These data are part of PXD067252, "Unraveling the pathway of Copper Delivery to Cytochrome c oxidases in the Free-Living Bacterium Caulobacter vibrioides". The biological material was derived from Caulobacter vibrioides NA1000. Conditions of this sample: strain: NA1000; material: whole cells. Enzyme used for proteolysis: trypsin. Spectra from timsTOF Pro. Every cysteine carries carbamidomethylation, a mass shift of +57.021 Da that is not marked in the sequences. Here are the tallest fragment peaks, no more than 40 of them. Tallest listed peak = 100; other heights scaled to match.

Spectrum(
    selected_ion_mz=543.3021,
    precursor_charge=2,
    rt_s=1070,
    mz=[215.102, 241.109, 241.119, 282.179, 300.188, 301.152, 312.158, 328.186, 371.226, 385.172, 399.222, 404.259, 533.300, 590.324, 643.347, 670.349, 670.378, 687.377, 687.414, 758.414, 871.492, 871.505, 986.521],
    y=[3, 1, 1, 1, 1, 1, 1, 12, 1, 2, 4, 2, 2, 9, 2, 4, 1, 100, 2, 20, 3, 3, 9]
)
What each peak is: [(404.259, "y3 +TKR"), (533.300, "y4 +E"), (590.324, "y5 +G"), (687.377, "y6 +P"), (758.414, "y7 +A"), (871.505, "y8 +L"), (986.521, "y9 +D"), (215.102, "b2 +VD"), (328.186, "b3 +L"), (399.222, "b4 +A"), (670.349, "y6-NH3"), (300.188, "a3"), (371.226, "a4"), (282.179, "int. LAP"), (385.172, "int. PGET")]
Rank 1: VDLAPGETKR [99%]
Modified residues: none; Chemical formula: C46H80N14O16; Theoretical neutral mass: 1084.5877 Da; Matched intensity: 93%; Taxon: Caulobacter vibrioides; Measured neutral mass: 1084.590 Da; Order taken from the database: T8-R10